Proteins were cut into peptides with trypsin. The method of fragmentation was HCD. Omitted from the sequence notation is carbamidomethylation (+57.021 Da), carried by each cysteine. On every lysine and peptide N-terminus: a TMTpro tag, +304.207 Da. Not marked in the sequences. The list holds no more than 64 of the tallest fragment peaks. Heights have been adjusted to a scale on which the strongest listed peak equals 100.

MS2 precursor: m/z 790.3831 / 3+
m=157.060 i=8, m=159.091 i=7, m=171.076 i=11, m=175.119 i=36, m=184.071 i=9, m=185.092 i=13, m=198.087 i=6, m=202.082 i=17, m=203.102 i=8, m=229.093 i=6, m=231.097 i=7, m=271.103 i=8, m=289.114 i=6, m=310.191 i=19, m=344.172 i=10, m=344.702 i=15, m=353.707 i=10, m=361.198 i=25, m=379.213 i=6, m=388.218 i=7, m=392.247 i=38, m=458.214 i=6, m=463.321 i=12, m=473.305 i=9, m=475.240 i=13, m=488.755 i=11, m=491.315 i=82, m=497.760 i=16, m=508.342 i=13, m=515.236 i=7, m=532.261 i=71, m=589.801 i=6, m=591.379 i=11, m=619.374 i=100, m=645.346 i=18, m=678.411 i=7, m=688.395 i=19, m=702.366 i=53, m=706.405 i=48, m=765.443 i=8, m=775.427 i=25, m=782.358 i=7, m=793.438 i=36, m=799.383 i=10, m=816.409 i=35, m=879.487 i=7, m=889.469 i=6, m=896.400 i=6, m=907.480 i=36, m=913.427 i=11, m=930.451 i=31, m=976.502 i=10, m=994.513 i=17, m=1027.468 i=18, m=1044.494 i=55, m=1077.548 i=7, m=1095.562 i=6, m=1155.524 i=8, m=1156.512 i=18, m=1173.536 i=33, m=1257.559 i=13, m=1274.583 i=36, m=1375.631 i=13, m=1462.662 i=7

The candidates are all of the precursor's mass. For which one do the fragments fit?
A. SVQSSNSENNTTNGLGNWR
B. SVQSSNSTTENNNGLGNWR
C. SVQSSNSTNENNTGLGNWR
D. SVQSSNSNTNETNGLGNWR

B

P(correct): 0.99
What each peak is: 159.091 = imm. W, 175.119 = y1, 184.071 = internal SN-H2O, 185.092 = internal TT-H2O, 202.082 = internal SN, 203.102 = internal TT, 229.093 = internal NN, 231.097 = internal TE, 271.103 = internal SSN-H2O, 289.114 = internal SSN, 344.172 = y2-NH3, 361.198 = y2, 392.247 = b1, 458.214 = y3-NH3, 463.321 = a2, 473.305 = b2-H2O, 475.240 = y3, 491.315 = b2, 515.236 = y4-NH3, 532.261 = y4, 591.379 = a3, 619.374 = b3, 645.346 = y5, 678.411 = a4, 688.395 = b4-H2O, 702.366 = y6, 706.405 = b4, 765.443 = a5, 775.427 = b5-H2O, 793.438 = b5, 799.383 = y7-NH3, 816.409 = y7, 879.487 = a6, 889.469 = b6-H2O, 907.480 = b6, 913.427 = y8-NH3, 930.451 = y8, 976.502 = b7-H2O, 994.513 = b7, 1027.468 = y9-NH3, 1044.494 = y9, 1077.548 = b8-H2O, 1095.562 = b8, 1155.524 = y10-H2O, 1156.512 = y10-NH3, 1173.536 = y10, 1257.559 = y11-NH3, 1274.583 = y11, 1375.631 = y12, 1462.662 = y13